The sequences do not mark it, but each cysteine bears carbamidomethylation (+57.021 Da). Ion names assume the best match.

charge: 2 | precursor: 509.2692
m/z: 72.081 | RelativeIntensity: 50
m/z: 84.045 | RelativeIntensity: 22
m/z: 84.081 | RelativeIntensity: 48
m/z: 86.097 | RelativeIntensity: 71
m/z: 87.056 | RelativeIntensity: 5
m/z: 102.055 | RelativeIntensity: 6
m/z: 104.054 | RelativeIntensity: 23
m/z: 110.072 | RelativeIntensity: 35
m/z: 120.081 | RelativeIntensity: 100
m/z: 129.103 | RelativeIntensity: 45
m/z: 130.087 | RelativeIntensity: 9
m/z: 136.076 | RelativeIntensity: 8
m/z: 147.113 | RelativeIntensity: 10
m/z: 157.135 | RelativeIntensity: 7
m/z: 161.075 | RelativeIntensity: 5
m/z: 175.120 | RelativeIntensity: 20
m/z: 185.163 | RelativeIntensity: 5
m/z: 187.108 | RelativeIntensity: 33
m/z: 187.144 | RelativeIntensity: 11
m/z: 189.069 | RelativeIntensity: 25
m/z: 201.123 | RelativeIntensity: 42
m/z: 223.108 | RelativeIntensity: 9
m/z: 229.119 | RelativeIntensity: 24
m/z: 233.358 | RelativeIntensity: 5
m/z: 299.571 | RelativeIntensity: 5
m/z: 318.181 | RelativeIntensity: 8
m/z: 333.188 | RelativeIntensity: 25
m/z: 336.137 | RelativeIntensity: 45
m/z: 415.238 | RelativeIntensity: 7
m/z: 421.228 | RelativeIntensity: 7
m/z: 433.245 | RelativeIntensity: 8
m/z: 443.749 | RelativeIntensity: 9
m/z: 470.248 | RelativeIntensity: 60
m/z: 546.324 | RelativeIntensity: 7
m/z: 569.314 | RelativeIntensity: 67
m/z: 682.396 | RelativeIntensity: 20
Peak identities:
imm(V): 72.081
imm(L/I): 86.097
imm(M): 104.054
imm(H): 110.072
imm(F): 120.081
a(2): 161.075
y(1): 175.120
b(2): 189.069
internal GFL: 318.181
y(3): 333.188
b(3): 336.137
y(7)++: 415.238
y(8)++: 443.749
y(4): 470.248
y(5): 569.314
y(6): 682.396
Hits: {"MGFLVHSAR": "99%"}
Error: +1.3 ppm | Protein's organism: Helicobacter pylori | Neutral mass: 1016.524 Da

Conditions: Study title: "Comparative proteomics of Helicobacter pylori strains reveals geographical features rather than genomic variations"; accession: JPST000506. Recorded for this sample: organism: Helicobacter pylori. For digestion, trypsin was used.